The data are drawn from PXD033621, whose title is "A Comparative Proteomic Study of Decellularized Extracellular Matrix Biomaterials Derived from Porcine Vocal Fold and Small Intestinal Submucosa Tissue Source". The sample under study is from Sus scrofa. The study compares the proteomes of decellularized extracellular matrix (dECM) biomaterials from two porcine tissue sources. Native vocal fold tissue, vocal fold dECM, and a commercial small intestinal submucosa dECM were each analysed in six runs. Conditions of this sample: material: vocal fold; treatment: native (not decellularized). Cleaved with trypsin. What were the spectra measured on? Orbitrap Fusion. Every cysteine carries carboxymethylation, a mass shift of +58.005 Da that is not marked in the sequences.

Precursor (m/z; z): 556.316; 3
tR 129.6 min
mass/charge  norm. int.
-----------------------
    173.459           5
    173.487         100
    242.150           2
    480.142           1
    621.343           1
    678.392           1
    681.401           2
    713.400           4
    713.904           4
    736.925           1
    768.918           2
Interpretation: LQALDLAHWLM(+15.99)VLK [60%]
Precursor neutral mass: 1665.926 Da
Assigned peaks:
y10²⁺ 621.343
y12²⁺ 713.400
b2 242.150
y12-CH4SO²⁺ 681.401
y13-NH3²⁺ 768.918
y12²⁺+i 713.904